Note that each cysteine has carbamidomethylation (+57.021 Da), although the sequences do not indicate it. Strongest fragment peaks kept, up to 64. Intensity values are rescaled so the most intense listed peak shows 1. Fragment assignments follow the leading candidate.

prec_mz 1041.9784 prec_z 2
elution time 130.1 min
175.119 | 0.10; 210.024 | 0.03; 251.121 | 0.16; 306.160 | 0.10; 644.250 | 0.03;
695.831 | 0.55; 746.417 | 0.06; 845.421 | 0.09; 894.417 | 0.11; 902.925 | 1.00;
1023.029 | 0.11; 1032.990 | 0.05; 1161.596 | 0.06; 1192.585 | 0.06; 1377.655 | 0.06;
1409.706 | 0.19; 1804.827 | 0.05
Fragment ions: 175.119 y1; 746.417 y7; 1161.596 y10; 1377.655 y12; 1804.827 y16; 902.925 y16++; 894.417 y16-NH3++; 251.121 a2; 1032.990 prec-H2O++; 644.250 internal PSNETD
Assignment: MFPSNETDQTWSGDLAKR (0.90)
Chemical formula: C89H135N25O31S
Mass error: -2.6 ppm
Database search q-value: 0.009
Order not fixed by the main ion series: M1-F2, P3-E6, T7-D8, Q9-W11, S12-K17

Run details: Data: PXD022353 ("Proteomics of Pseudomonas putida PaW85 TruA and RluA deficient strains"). Sampled organism(s): Pseudomonas putida KT2440. Conditions of this sample: strain: PaW85 (KT2440 isogenic); material: whole cells; genotype: wild type; medium: M9 glucose + casamino acids; time: mid-log phase. Protease used: trypsin. Acquisition was done on LTQ Orbitrap XL.